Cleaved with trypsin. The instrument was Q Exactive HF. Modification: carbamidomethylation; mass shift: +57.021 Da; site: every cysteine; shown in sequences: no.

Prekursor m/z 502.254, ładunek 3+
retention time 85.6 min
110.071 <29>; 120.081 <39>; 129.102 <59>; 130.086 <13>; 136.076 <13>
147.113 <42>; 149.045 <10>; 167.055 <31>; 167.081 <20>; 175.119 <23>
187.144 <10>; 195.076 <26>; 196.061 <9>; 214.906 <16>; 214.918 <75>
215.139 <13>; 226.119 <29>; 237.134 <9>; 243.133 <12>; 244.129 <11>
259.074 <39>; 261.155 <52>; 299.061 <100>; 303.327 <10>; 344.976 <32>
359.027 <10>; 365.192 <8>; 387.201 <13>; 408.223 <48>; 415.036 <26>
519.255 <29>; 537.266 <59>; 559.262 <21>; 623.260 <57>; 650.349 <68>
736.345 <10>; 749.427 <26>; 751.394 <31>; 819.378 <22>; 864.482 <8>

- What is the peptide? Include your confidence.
  EM(ox)VHQLTLEFNK [firm]

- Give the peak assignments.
  - y1, 147.11
- y2, 261.16
- y3, 408.22
- y4, 537.27
- y5, 650.35
- y6, 751.39
- y7, 864.48
- y1-H2O, 129.10
- y1-NH3, 130.09
- y2-NH3, 244.13
- y4-H2O, 519.26
- b2-H2O, 259.07
- b5-H2O, 623.26
- b6-H2O, 736.35
- int(LT-CO), 187.14
- int(LT), 215.14
- int(VH), 237.13
- int(LE), 243.13
- int(VHQ), 365.19
- imm H, 110.07
- imm F, 120.08

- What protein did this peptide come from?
  ATP synthase gamma chain (atpG, B9L7Y6, Nautilia profundicola), residues 259 to 270.

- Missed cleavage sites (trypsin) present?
  No missed cleavages.